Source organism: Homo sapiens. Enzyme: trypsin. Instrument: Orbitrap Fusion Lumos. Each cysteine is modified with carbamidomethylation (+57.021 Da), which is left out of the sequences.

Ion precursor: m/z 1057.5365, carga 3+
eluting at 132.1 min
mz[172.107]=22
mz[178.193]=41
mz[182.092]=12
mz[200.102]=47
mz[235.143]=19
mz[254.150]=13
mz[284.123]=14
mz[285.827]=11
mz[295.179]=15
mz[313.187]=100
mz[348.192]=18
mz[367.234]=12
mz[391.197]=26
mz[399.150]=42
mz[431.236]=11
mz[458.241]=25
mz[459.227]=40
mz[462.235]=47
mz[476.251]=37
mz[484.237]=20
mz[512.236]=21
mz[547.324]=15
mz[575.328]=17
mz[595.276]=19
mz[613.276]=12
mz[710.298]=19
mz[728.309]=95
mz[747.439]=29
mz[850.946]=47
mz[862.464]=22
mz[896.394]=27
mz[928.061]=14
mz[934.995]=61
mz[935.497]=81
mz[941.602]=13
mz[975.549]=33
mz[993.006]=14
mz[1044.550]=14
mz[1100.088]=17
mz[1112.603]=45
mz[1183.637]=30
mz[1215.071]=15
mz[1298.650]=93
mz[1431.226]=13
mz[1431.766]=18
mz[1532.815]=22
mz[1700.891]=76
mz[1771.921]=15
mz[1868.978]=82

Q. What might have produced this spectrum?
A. QAIYVPADDLTDPAPATTFAHLDATTVLSR
Certainty: 0.99

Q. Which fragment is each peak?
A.
  747.439 y7
  862.464 y8
  975.549 y9
  1112.603 y10
  1183.637 y11
  1431.766 y13
  1532.815 y14
  1700.891 y16
  850.946 y16^2
  1771.921 y17
  1868.978 y18
  934.995 y18^2
  200.102 b2
  313.187 b3
  476.251 b4
  575.328 b5
  1298.650 b25^2
  182.092 b2-H2O
  295.179 b3-H2O
  458.241 b4-H2O
  459.227 b4-NH3
  172.107 a2
  547.324 a5
  284.123 internal PAD
  348.192 internal AIY
  399.150 internal PADD
  512.236 internal PADDL
  935.497 y18^2+i

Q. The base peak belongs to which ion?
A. Ion: b3. m/z: 313.187. Corresponds to the first 3 residues (QAI), charge 1+.